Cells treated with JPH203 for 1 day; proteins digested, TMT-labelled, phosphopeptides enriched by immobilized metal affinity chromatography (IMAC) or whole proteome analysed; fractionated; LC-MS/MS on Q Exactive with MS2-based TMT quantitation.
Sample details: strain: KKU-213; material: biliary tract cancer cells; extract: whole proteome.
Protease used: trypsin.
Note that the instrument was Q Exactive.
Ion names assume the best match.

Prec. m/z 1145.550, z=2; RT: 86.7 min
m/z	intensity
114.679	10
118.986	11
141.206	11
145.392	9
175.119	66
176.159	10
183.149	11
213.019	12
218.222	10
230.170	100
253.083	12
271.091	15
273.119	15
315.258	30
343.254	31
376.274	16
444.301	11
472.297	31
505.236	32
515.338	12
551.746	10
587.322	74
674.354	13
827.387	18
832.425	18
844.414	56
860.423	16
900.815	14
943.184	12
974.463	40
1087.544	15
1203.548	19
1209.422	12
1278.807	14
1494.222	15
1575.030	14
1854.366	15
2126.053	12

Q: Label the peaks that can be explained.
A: 230.17: intact tag | 587.32: b3 | 175.12: y1 | 844.41: y7 | 974.46: b7 | 505.24: y4 | 343.25: b1 | 472.30: b2 | 315.26: a1 | 1203.55: y10 | 827.39: y7-NH3 | 832.43: a6 | 860.42: b6 | 1087.54: b8 | 273.12: y2-NH3 | 674.35: b4 | 444.30: a2

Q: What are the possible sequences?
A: (tmt)-IEDSGENLETEPLESQDR
Certainty: 0.99